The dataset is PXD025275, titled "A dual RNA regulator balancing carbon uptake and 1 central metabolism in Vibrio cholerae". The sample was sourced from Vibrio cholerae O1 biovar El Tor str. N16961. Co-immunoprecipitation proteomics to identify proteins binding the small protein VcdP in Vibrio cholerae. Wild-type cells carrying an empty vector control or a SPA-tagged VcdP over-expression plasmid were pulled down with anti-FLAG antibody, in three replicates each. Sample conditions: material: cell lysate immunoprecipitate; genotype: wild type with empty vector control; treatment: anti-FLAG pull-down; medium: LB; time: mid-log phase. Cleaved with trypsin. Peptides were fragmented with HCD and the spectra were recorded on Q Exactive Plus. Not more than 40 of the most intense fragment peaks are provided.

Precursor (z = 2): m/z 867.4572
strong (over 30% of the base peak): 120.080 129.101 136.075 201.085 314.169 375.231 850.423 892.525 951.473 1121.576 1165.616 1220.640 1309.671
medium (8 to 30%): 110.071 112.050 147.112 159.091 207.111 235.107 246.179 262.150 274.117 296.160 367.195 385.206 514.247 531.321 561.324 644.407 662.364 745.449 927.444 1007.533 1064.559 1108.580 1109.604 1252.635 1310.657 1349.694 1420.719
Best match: EALAEVGITGMTVSEVK
Probability correct: 0.99
Modifications: none; Elemental formula: C74H128N18O27S; Calculated monoisotopic mass: 1732.8917 Da; Explained intensity: 46%; Backbone bonds with an ion: 12 of 16; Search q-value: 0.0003; Protein match: Nitrogen regulatory protein P-II (VC_2239, Q9KPX3); Residues: 20-36; Neutral mass: 1732.900 Da; Residues the ladder does not order: E1-A2, G10-M11, V13-E15
Explained peaks: 1121.576: y(11) | 201.085: b(2) | 951.473: y(9) | 314.169: b(3) | 129.101: y(1)-18 | 850.423: y(8) | 1220.640: y(12) | 514.247: b(5) | 385.206: b(4) | 296.160: b(3)-18 | 147.112: y(1) | 1420.719: y(14) | 1349.694: y(13) | 1064.559: y(10) | 246.179: y(2) | 561.324: y(5) | 662.364: y(6) | 367.195: b(4)-18